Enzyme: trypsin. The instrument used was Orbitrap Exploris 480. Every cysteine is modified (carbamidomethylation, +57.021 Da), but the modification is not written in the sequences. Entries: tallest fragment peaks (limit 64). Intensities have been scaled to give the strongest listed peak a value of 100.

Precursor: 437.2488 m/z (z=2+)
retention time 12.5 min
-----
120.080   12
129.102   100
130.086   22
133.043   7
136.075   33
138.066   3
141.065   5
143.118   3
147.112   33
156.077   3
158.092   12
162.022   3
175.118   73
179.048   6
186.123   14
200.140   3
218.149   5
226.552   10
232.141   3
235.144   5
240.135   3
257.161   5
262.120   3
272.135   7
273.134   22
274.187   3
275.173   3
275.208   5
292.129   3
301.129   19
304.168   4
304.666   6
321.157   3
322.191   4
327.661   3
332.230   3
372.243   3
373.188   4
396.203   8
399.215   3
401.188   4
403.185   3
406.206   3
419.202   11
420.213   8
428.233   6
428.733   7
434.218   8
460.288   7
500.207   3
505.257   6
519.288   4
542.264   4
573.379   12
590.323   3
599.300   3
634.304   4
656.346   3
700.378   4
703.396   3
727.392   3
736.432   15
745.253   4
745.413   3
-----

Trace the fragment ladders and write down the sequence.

The precursor appears at m/z 437.2488 with charge 2+; its neutral mass is 872.483 Da.

y-ion series, C-terminus onward, starting at 19.018 (water plus a proton):
y1 147.112: +128.094 = K
y2 275.208: +128.096 = K
y3 332.230: +57.022 = G
y(n) 460.288: +128.058 = a gap (could be Q, or A + G, in either order)
y(n) 573.379: +113.091 = L/I
y(n) 736.432: +163.053 = Y
Interval from the last y ion to the full peptide (MH+): 137.06 = H

b ladder from the N-terminus, baseline proton = 1.007:
b2 301.129: +300.122 = a gap (could be H + Y, or N + W, in either order)
b(n) 542.264: +241.135 = a gap (could be L/I + Q, in either order)
b(n) 599.300: +57.036 = G
b(n) 727.392: +128.092 = K
The last b ion falls 128.09 short of MH+ minus water, which corresponds to K

Reading, N- to C-terminus: HYL[128.058]GKK (unresolved stretches are given as masses). L = Leu or Ile.

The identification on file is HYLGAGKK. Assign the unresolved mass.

GA weighs 128.059, for the gap of 128.058.
The peptide's calculated mass is 872.487 Da.

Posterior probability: 99%
Labelled peaks: y(1) (147.112) | y(2) (275.208) | y(3) (332.230) | y(5) (460.288) | y(6) (573.379) | y(7) (736.432) | b(2) (301.129) | b(5) (542.264) | b(6) (599.300) | b(7) (727.392) | y(1)-H2O (129.102) | y(1)-NH3 (130.086) | b(3)-H2O (396.203) | a(2) (273.134) | precursor-NH3++ (428.733) | int(AGK) (257.161) | imm. Y (136.075)